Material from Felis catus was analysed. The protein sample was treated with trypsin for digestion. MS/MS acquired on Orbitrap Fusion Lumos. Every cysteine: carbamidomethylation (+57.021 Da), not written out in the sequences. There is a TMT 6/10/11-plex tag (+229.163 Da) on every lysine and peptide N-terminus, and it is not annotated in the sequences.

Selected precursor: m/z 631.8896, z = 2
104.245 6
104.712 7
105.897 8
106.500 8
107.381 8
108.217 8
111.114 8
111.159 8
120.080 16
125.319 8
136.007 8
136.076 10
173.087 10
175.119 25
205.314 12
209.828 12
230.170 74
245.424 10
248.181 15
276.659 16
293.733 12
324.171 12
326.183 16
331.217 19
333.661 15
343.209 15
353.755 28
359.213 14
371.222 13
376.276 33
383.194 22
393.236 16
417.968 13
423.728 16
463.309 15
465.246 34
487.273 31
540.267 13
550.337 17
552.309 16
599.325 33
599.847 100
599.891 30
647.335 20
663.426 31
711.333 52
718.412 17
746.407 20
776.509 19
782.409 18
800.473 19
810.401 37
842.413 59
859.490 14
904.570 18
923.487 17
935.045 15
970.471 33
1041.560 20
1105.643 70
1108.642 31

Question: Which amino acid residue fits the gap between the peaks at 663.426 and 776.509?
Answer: Spacing 113.083 -> leucine or isoleucine (L/I), residue mass 113.084.

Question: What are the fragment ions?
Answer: y1 +K at 376.28; y2 +S at 463.31; y3 +S at 550.34; y4 +L at 663.43; y5 +L at 776.51; y6 +Q at 904.57; b1 +E at 359.21; b2 +Q at 487.27; b5 +LLS at 800.47; a1 at 331.22; whole tag at 230.17

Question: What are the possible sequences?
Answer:
  EQLLSSK | very high, 98%

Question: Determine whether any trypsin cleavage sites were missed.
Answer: None present.

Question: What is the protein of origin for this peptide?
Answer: PDZ domain-containing protein (USH1C, A0ABI7XVH8), residues 382 to 388; the same sequence is also encoded elsewhere (other genes: 1).

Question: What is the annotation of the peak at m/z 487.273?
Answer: m/z 487.273 corresponds to b2, i.e. the first 2 residues (EQ), charge 1+.